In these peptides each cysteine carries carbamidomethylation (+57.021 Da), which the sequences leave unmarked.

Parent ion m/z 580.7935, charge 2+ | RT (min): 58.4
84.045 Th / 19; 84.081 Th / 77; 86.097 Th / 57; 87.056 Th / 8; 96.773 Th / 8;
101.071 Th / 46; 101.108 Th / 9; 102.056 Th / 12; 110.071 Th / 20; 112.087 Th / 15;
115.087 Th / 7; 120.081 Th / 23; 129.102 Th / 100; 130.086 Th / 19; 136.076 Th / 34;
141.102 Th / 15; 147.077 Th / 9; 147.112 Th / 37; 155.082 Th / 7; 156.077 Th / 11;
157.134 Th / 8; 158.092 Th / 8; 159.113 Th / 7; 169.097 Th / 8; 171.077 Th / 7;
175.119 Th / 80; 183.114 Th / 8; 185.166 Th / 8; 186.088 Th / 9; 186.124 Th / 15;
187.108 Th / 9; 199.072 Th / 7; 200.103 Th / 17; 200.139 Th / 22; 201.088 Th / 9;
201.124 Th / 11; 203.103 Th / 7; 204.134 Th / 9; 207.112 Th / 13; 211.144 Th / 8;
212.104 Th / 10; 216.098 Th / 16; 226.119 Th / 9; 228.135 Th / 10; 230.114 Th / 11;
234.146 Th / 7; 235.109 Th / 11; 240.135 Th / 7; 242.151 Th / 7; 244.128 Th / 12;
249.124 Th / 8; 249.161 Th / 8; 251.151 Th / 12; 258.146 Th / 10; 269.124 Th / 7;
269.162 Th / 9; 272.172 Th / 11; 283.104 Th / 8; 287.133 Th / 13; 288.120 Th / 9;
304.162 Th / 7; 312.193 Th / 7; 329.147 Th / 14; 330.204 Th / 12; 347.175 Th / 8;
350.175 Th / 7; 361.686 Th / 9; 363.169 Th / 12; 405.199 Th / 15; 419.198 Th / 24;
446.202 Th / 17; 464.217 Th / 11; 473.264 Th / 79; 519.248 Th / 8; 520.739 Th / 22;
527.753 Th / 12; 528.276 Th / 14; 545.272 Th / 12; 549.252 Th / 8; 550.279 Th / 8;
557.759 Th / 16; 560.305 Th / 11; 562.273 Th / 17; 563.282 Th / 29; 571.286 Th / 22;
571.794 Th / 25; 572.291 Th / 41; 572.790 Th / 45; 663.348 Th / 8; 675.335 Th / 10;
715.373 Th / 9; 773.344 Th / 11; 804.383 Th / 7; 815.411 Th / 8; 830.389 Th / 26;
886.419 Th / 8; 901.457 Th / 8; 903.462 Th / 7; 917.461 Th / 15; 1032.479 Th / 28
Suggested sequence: KDLEDGDLQK [near certain]
Modified residues: none | Formula: C48H81N13O20 | Mass error: +0.3 ppm | Bonds covered: 8 of 9 | Neutral mass: 1159.572 Da | Termini: one end was not made by the enzyme
Identified fragments: 147.112 [y1], 560.305 [y5], 675.335 [y6], 804.383 [y7], 917.461 [y8], 1032.479 [y9], 244.128 [b2], 773.344 [b7], 886.419 [b8], 129.102 [y1-18], 130.086 [y1-17], 258.146 [y2-17], 226.119 [b2-18], 101.108 [a1], 571.794 [prec-18(2+)], 572.291 [prec-17(2+)], 84.045 [immonium E-18], 84.081 [immonium K-17], 86.097 [immonium L/I], 101.071 [immonium Q], 102.056 [immonium E], 572.790 [prec-17(2+) iso1]

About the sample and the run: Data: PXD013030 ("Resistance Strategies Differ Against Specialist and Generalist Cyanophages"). Peptides were produced with trypsin as the protease. Spectra from Q Exactive, fragmentation method HCD.